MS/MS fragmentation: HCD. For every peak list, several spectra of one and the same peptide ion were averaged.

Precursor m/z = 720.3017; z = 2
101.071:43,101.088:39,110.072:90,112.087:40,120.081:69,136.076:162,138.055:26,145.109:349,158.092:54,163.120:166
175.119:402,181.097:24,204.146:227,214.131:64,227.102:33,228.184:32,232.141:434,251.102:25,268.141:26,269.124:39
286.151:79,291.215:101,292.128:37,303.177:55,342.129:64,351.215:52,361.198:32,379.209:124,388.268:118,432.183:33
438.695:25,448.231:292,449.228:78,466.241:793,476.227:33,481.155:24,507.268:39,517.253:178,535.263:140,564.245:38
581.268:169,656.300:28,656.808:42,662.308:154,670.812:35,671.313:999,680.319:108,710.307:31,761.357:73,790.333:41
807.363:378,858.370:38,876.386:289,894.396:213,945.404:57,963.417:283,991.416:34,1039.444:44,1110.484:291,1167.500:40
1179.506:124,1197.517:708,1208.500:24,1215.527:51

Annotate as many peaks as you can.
[(175.12, "y1 +R"), (303.18, "y2 +Q"), (466.24, "y3 +Y"), (581.27, "y4 +D"), (710.31, "y5 +E"), (807.36, "y6 +P"), (894.40, "y7 +S"), (232.14, "b1 +(+144.10)-S"), (379.21, "b2 +F"), (158.09, "y1-NH3"), (286.15, "y2-NH3"), (564.25, "y4-NH3"), (790.33, "y6-NH3"), (438.70, "y7-H2O 2+"), (963.42, "y8-H3PO4"), (1110.48, "y9-H3PO4"), (361.20, "b2-H2O"), (448.23, "b3-H3PO4"), (535.26, "b4-H3PO4"), (761.36, "b6-H3PO4"), (876.39, "b7-H3PO4"), (1039.44, "b8-H3PO4"), (1167.50, "b9-H3PO4"), (204.15, "a1"), (351.22, "a2"), (671.31, "precursor-H3PO4 2+"), (227.10, "PE internal"), (292.13, "YQ internal"), (342.13, "PED internal"), (101.07, "imm Q"), (112.09, "imm R-NH3"), (120.08, "imm F"), (136.08, "imm Y"), (145.11, "intact tag"), (449.23, "b3-H3PO4 13C")]

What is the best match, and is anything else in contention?
(+144.10)-SFS(+79.97)SPEDYQR
Conf.: 98%

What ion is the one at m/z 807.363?
The peak at m/z 807.363 is the ion y6, which here means the last 6 residues (PEDYQR), charge 1+.